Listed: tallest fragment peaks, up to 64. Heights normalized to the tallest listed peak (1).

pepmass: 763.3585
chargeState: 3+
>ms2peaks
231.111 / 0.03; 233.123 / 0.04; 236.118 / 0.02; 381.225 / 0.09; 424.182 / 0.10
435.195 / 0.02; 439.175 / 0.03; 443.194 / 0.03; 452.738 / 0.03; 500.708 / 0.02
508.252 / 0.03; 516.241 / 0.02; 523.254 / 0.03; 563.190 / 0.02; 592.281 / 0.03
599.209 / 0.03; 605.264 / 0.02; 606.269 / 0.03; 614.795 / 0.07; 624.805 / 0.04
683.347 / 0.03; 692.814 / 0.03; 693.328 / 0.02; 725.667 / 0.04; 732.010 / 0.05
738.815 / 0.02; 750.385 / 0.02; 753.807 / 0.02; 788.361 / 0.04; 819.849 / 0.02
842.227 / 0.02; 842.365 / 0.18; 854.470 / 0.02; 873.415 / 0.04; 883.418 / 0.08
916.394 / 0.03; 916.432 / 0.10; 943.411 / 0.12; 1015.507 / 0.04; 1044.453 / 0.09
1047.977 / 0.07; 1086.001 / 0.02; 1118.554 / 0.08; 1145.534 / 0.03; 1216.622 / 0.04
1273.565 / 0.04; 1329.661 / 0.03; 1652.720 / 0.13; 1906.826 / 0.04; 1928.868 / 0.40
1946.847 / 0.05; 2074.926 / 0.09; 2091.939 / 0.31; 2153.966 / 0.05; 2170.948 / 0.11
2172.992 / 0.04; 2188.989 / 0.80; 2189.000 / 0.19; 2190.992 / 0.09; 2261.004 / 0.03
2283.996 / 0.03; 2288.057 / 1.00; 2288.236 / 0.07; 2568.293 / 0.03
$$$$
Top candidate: VPYYINHQTQTTC[Carbamidomethyl]WDHPK, probability 99%
PTMs: carbamidomethylation on C13
Formula: C103H146N28O30S
Explained intensity: 66%
Bonds covered: 11 of 17
Species: Homo sapiens
Observed mass: 2287.054 Da
Identified fragments: 381.225 y(3), 439.175 internal WDH, 508.252 b(8)++, 523.254 b(4), 563.190 internal TC[Carbamidomethyl]WD, 692.814 y(11)-NH3++, 750.385 b(6), 842.365 y(6), 883.418 y(14)++, 943.411 y(7), 1015.507 b(8), 1044.453 y(8), 1086.001 y(17)-H2O++, 1273.565 y(10), 1652.720 y(13), 1928.868 y(15), 2074.926 y(16)-NH3, 2091.939 y(16), 2170.948 y(17)-H2O, 2188.989 y(17), 2288.057 parent

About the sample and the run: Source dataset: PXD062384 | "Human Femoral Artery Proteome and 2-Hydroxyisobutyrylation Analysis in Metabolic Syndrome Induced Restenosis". This one is from Homo sapiens. Enzyme used for proteolysis: trypsin. What were the spectra measured on? timsTOF Pro. Note that fragments of known charge are reported as if singly charged.